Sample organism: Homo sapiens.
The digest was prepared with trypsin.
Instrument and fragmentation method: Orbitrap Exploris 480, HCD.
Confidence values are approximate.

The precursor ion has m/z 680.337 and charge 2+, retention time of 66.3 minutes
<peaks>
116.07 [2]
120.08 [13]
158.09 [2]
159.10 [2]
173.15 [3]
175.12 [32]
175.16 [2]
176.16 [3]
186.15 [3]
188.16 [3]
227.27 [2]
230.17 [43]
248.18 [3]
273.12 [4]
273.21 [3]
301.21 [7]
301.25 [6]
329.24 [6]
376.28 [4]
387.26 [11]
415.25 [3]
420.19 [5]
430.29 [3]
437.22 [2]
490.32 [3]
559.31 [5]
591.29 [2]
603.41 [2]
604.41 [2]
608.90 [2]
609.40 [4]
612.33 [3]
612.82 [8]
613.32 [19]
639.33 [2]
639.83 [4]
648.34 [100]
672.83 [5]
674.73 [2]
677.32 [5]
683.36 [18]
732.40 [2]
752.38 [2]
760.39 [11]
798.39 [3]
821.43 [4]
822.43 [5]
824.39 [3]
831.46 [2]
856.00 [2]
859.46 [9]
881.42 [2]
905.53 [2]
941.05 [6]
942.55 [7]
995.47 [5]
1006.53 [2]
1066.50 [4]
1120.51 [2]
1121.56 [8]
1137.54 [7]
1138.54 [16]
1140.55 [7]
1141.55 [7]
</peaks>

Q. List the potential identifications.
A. [TMT6plex]-ANM[Oxidation]DFVFDR, probability 0.99

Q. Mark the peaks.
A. 175.12 (y1) | 437.22 (y3) | 683.36 (y5) | 798.39 (y6) | 301.21 (b1) | 415.25 (b2) | 677.32 (b4) | 824.39 (b5) | 158.09 (y1-NH3) | 273.12 (y2-NH3) | 420.19 (y3-NH3) | 881.42 (y7-CH4SO) | 995.47 (y8-CH4SO) | 613.32 (b4-CH4SO) | 760.39 (b5-CH4SO) | 859.46 (b6-CH4SO) | 1006.53 (b7-CH4SO) | 1121.56 (b8-CH4SO) | 273.21 (a1) | 387.26 (a2) | 648.34 (precursor-CH4SO 2+) | 120.08 (imm(F)) | 230.17 (cleaved tag)